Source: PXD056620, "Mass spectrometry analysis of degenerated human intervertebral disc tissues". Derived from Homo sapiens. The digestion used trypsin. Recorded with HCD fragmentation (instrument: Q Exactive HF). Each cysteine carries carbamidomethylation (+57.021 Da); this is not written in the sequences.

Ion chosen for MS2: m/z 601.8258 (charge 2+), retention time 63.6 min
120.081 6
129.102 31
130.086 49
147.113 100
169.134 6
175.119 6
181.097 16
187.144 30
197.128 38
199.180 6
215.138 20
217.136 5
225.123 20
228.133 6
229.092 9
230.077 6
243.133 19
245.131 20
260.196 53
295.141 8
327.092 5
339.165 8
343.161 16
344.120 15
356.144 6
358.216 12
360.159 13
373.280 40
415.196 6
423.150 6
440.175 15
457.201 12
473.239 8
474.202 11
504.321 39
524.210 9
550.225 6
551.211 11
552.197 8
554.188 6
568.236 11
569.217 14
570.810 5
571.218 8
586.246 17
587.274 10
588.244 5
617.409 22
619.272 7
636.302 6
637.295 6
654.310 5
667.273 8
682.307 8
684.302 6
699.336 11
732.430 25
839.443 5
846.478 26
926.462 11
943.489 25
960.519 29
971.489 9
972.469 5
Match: [Formyl]-TLNNDIMLIK
Estimated confidence: good
Elemental formula: C52H91N13O17S
Monoisotopic mass: 1201.6377 Da
Error: -0.5 ppm
Matched intensity: 71%
Measured neutral mass: 1201.637 Da
What each peak is: 147.113 is y1, 260.196 is y2, 373.280 is y3, 504.321 is y4, 617.409 is y5, 732.430 is y6, 846.478 is y7, 960.519 is y8, 243.133 is b2, 586.246 is b5, 699.336 is b6, 129.102 is y1-H2O, 130.086 is y1-NH3, 943.489 is y8-NH3, 225.123 is b2-H2O, 339.165 is b3-H2O, 568.236 is b5-H2O, 569.217 is b5-NH3, 682.307 is b6-NH3, 215.138 is a2, 217.136 is int(IM-CO), 228.133 is int(LN), 229.092 is int(NN), 230.077 is int(ND), 245.131 is int(IM), 343.161 is int(NDI), 344.120 is int(NND), 358.216 is int(IML), 360.159 is int(DIM), 457.201 is int(LNND), 473.239 is int(DIML), 474.202 is int(NDIM)